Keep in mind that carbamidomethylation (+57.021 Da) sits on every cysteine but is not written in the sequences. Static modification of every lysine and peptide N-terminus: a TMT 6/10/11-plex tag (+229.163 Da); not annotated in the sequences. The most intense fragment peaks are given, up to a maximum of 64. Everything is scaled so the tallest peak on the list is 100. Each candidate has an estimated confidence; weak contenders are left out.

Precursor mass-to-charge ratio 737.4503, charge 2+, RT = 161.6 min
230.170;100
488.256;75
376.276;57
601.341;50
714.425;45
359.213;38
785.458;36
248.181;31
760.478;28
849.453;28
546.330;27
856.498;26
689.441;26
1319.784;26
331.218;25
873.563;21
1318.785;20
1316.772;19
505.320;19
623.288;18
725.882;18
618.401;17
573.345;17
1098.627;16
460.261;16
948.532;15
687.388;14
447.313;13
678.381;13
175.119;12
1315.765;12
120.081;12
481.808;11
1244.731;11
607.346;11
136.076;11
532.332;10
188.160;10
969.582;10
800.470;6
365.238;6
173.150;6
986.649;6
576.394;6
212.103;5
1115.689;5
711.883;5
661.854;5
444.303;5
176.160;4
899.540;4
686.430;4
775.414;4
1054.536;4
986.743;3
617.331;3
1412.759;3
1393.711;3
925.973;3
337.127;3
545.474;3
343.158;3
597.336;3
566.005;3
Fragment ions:
- cleaved tag, 230.170
- a1, 331.218
- b1, 359.213
- y1, 376.276
- a2, 460.261
- b2, 488.256
- y2, 505.320
- a3, 573.345
- b3, 601.341
- y3, 618.401
- a4, 686.430
- y4, 689.441
- b4, 714.425
- y5, 760.478
- b5, 785.458
- b6, 856.498
- y6, 873.563
- b7, 969.582
- y7, 986.649
- b8, 1098.627
- y8, 1115.689
Candidates, best first:
- Q[Deamidated]EILAALEK (secure)
Calculated mass: 1472.8856 Da | Precursor error: +0.3 ppm | Share of listed intensity explained: 60% | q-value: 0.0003 | Protein: Prosaposin (PSAP, P07602) | Taxon: Homo sapiens | Observed mass: 1472.886 Da | Residues the ladder does not order: none

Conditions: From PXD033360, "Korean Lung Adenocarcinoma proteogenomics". Origin (species): Homo sapiens. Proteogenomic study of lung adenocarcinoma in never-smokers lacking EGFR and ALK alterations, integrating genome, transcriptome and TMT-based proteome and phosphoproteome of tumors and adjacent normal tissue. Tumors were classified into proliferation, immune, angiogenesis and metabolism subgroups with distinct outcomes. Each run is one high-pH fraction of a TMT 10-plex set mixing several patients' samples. Experimental condition: material: lung tissue; clinical group: never-smoker lung adenocarcinoma without EGFR or ALK alteration; extract: tryptic peptides, high-pH reversed-phase fraction, global proteome; fraction: 20. Enzyme used for proteolysis: trypsin. Precursors were fragmented using HCD; instrument: Q Exactive.